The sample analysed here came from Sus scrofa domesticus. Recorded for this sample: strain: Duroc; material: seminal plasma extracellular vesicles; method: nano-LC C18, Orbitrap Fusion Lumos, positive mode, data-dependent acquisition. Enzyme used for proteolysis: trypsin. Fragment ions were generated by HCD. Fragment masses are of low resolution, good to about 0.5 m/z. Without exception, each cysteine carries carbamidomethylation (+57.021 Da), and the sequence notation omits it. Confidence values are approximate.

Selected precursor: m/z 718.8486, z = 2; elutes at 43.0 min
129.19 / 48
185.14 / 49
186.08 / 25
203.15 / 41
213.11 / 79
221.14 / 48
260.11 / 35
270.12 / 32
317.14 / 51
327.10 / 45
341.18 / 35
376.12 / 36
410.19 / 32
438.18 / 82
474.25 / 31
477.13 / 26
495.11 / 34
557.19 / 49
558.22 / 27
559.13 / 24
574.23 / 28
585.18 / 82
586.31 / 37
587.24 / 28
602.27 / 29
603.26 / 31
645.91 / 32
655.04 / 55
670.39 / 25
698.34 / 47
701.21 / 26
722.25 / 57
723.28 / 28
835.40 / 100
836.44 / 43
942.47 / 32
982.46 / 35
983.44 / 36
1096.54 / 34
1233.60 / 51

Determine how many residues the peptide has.
14 residues in total.

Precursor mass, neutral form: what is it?
1435.683 Da [(m/z − 1.00728) × 2].

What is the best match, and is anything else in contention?
AGPDNFLKVCGGTT, 99%

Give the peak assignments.
221.14 (y2) | 495.11 (y5) | 722.25 (y7) | 835.40 (y8) | 982.46 (y9) | 1096.54 (y10) | 655.04 (y12^2) | 129.19 (b2) | 341.18 (b4) | 602.27 (b6) | 942.47 (b9) | 477.13 (y5-H2O) | 438.18 (b5-NH3) | 585.18 (b6-NH3) | 574.23 (a6) | 586.31 (b6-NH3 M+1) | 723.28 (y7 M+1) | 836.44 (y8 M+1)

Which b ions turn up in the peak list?
b2, b4, b6 and b9.

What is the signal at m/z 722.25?
m/z: 722.25 | Ion: y7 | Description: the last 7 residues (KVCGGTT), charge 1+

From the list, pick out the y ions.
y2, y5, y7, y8, y9, y10 and y12.